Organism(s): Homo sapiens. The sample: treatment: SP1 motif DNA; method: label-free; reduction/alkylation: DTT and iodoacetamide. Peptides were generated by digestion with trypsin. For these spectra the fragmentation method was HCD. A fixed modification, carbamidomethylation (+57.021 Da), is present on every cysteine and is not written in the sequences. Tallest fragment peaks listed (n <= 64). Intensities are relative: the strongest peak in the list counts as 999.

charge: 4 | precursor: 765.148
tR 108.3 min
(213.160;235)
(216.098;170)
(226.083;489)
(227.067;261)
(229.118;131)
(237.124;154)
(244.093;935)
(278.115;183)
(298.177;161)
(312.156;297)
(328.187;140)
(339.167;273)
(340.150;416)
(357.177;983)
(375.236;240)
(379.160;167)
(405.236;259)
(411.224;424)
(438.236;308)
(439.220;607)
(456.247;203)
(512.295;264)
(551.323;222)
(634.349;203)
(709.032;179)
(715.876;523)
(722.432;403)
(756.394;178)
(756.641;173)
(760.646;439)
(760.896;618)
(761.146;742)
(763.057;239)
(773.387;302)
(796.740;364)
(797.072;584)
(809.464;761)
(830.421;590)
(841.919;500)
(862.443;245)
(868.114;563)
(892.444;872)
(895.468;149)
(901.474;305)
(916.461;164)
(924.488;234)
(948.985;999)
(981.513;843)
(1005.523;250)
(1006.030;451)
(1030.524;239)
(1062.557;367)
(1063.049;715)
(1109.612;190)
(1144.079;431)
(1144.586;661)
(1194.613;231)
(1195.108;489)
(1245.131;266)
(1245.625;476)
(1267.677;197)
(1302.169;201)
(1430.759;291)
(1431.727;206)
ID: QDIVLTTYNILTHDYGTKGDSPLHSIR
Estimated probability: 0.99
Also possible: none
Calculated monoisotopic mass: 3056.5567 Da | Explained intensity: 85% | Backbone bonds with an ion: 21 of 26 | From protein: Helicase-like transcription factor (HLTF, Q14527) | Residues: 524-550 | Organism: Homo sapiens | Stretches of unproven order: Q1-D2, G16-T17, P22-L23, S25-R27
Peaks accounted for: 213.160 is int(IV), 216.098 is a2, 226.083 is b2-H2O, 227.067 is b2-NH3, 229.118 is int(DI), 244.093 is b2, 278.115 is int(YN), 298.177 is int(SPL), 328.187 is int(DIV), 339.167 is b3-H2O, 340.150 is b3-NH3, 357.177 is b3, 375.236 is y3, 379.160 is int(TYN), 405.236 is y7²⁺, 438.236 is b4-H2O, 439.220 is b4-NH3, 456.247 is b4, 512.295 is y4, 551.323 is b5-H2O, 634.349 is y12²⁺, 715.876 is y13²⁺, 722.432 is y6, 760.646 is parent-H2O⁴⁺, 760.896 is parent-NH3⁴⁺, 761.146 is parent-NH3⁴⁺ 13C, 763.057 is y20³⁺, 773.387 is y14²⁺, 796.740 is y21³⁺, 797.072 is y21³⁺ 13C, 809.464 is y7, 830.421 is y22³⁺, 841.919 is y15²⁺, 868.114 is y23³⁺, 892.444 is y16²⁺, 924.488 is y8, 948.985 is y17²⁺, 981.513 is y9, 1005.523 is y18²⁺, 1006.030 is y18²⁺ 13C, 1030.524 is b9-H2O, 1062.557 is y19²⁺, 1109.612 is y10, 1144.079 is y20²⁺, 1144.586 is b10-NH3, 1194.613 is y21²⁺, 1195.108 is y21²⁺ 13C, 1245.131 is y22²⁺, 1245.625 is y22²⁺ 13C, 1267.677 is y12